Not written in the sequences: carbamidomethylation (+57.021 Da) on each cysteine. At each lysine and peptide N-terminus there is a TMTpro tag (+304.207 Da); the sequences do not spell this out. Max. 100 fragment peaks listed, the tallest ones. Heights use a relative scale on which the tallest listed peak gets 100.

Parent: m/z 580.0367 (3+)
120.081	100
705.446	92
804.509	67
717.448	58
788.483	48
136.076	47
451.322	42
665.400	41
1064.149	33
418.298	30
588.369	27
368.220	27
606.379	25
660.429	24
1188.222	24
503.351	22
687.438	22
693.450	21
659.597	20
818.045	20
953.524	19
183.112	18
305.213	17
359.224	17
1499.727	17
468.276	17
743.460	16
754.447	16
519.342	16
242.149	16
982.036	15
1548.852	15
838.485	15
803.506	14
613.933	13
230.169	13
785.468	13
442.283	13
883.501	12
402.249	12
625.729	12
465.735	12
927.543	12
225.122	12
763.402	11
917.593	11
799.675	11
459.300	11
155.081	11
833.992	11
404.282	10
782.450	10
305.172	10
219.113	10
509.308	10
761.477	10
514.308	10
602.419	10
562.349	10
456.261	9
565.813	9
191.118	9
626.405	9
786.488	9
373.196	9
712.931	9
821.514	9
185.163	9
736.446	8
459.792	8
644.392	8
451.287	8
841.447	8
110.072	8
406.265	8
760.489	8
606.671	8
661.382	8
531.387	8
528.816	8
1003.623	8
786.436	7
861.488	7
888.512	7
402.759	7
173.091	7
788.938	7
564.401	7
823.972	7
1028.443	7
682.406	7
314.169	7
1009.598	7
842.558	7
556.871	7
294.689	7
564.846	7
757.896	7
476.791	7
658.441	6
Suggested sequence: TISVVLQLEK
ID confidence: almost certain
Chemical formula: C67[13C]14H142N14[15N]4O22
Mass error: -0.8 ppm
Cleavages seen: 8 of 9
Fragment ions: 305.21: whole tag; 402.25: y(4)-18^2; 406.27: b(1); 451.32: y(1); 519.34: b(2); 562.35: y(2)-18; 588.37: b(3)-18; 606.38: b(3); 687.44: b(4)-18; 693.45: y(3); 705.45: b(4); 803.51: y(4)-18; 804.51: b(5); 821.51: y(4); 917.59: b(6)

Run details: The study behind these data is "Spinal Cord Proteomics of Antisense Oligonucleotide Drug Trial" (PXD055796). The material is from Homo sapiens. Sample details: run type: fraction series; material: spinal cord tissue; extract: high-pH reversed-phase peptide fraction; fraction: 25. The peptides result from digestion with trypsin. Spectra from Orbitrap Astral, fragmentation method HCD.